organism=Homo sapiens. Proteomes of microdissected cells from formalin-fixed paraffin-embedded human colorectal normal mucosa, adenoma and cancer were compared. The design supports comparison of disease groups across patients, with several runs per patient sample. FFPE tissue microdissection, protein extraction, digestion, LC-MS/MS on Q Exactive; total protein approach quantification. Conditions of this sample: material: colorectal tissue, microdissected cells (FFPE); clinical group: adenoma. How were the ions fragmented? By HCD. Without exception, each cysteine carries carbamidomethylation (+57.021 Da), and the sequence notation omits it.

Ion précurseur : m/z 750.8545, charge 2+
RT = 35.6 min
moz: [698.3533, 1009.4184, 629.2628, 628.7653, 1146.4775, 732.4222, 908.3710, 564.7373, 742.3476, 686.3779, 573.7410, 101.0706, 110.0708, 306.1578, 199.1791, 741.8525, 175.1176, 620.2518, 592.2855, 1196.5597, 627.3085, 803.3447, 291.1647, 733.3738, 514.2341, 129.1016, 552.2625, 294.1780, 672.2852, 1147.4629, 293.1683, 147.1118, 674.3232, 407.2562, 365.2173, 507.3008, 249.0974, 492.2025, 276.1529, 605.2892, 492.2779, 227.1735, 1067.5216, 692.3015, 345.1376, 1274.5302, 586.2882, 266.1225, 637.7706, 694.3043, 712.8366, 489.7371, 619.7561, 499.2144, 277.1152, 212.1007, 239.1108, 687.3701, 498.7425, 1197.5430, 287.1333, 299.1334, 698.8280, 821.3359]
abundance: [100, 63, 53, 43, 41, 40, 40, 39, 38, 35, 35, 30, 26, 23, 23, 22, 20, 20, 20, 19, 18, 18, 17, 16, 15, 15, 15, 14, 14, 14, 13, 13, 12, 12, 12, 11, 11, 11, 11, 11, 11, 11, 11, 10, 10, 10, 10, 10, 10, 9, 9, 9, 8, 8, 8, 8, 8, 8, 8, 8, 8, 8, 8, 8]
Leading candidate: LLQHTSEQEEMR 0.99
Chemical formula: C61H101N19O23S
Backbone bonds with an ion: 8 of 11
Order not shown by the fragments: Q8-E10
Explained peaks: 101.07 = Q immonium | 110.07 = H immonium | 175.12 = y1 | 199.18 = a2 | 227.17 = b2 | 239.11 = internal-HT | 266.12 = internal-QH | 306.16 = y2 | 345.14 = internal-SEQ | 564.74 = y9-H2O(2+) | 573.74 = y9(2+) | 628.77 = y10-H2O(2+) | 629.26 = y10-NH3(2+) | 637.77 = y10(2+) | 692.30 = y5 | 741.85 = parent-H2O(2+) | 742.35 = parent-NH3(2+) | 821.34 = y6 | 908.37 = y7 | 1009.42 = y8 | 1146.48 = y9 | 1274.53 = y10